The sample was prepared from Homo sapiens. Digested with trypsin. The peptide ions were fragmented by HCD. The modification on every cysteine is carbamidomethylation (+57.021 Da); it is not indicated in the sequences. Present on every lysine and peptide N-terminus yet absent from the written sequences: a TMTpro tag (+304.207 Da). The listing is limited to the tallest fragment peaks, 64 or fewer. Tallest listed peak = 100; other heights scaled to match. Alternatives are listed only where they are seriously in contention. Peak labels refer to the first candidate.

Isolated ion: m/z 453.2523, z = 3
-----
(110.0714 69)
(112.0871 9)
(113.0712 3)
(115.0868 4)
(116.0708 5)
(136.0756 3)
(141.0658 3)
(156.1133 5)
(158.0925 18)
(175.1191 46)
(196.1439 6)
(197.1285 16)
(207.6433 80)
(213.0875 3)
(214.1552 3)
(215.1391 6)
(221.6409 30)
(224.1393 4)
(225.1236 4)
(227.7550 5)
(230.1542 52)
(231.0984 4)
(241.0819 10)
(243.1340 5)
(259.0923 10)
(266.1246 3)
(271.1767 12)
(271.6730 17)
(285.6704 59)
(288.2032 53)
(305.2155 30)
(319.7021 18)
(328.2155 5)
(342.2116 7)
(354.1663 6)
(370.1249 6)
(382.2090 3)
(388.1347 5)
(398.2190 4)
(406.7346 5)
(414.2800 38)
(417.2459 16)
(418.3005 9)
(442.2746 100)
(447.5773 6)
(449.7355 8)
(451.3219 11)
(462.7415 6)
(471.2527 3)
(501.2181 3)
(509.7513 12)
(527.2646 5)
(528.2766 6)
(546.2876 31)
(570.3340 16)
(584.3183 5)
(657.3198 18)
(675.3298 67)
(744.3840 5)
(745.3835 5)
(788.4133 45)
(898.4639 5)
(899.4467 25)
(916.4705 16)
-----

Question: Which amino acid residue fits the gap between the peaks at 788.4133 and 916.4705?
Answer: The gap equals 128.0572 and corresponds to glutamine (Q), which has a residue mass of 128.0586.

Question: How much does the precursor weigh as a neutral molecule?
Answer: 1356.735 Da, the result of (m/z minus 1.00728) times 3.

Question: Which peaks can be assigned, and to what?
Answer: 175.12 -> y1 +R, 288.20 -> y2 +L, 417.25 -> y3 +E, 546.29 -> y4 +E, 675.33 -> y5 +E, 788.41 -> y6 +L, 916.47 -> y7 +Q, 442.27 -> b1 +H, 221.64 -> b1^2, 570.33 -> b2 +Q, 285.67 -> b2^2, 342.21 -> b3^2 +L, 406.73 -> b4^2 +E, 471.25 -> b5^2 +E, 158.09 -> y1-NH3, 271.18 -> y2-NH3, 528.28 -> y4-H2O, 657.32 -> y5-H2O, 898.46 -> y7-H2O, 899.45 -> y7-NH3, 449.74 -> y7-H2O^2, 398.22 -> b4-NH3^2, 462.74 -> b5-NH3^2, 527.26 -> b6-NH3^2, 414.28 -> a1, 447.58 -> precursor-NH3^3, 215.14 -> int(LE-CO), 225.12 -> int(LE-H2O), 231.10 -> int(EE-CO), 241.08 -> int(EE-H2O), 243.13 -> int(LE), 259.09 -> int(EE), 370.12 -> int(EEE-H2O), 388.13 -> int(EEE), 501.22 -> int(LEEE), 110.07 -> imm(H), 112.09 -> imm(R-NH3), 305.22 -> whole tag

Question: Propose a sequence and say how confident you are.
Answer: HQLEEELR
How sure: 99%